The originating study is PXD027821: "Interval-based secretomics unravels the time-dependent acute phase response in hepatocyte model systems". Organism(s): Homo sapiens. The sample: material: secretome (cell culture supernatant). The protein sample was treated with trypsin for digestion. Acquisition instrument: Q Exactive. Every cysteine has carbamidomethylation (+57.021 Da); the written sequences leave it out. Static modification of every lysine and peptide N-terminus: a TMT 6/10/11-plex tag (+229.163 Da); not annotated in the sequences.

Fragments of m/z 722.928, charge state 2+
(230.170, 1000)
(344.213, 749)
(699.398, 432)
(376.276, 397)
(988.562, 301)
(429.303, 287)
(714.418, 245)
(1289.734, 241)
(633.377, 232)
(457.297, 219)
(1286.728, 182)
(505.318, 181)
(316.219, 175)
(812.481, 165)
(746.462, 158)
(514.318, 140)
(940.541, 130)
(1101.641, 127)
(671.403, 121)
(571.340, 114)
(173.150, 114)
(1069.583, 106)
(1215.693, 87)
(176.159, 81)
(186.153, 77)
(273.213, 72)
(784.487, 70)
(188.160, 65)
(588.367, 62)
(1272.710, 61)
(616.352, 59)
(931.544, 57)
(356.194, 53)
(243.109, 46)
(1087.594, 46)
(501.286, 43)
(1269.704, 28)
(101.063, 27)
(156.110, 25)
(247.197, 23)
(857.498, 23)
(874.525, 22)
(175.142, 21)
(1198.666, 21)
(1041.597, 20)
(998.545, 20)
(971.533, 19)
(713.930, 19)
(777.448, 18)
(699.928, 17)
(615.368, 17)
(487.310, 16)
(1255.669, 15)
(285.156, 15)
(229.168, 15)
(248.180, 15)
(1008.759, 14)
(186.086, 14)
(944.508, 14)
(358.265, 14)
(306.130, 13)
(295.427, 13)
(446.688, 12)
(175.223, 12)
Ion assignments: y1 at 376.276, y2 at 505.318, y3 at 633.377, y4 at 746.462, y5 at 874.525, y6 at 931.544, y7 at 988.562, y8 at 1101.641, b1 at 344.213, b2 at 457.297, b3 at 514.318, b4 at 571.340, b5 at 699.398, b6 at 812.481, b7 at 940.541, b8 at 1069.583, y1-H2O at 358.265, y2-H2O at 487.310, y3-H2O at 615.368, y3-NH3 at 616.352, y5-NH3 at 857.498, y7-NH3 at 971.533, a1 at 316.219, a2 at 429.303, a5 at 671.403, a6 at 784.487, prec-H2O 2+ at 713.930, prec-NH3 2+ at 714.418, int GQ at 186.086, int GGQ at 243.109, int IGGQ at 356.194, whole tag at 230.170
Likeliest peptide: NIGGQIQEK - high, 99%
Elemental formula: C57[13C]8H111N15[15N]2O19
Monoisotopic mass: 1443.8451 Da
Explained intensity: 79%
Backbone bonds with an ion: 8 of 8
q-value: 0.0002
Observed mass: 1443.841 Da
Residues whose order the peaks leave open: none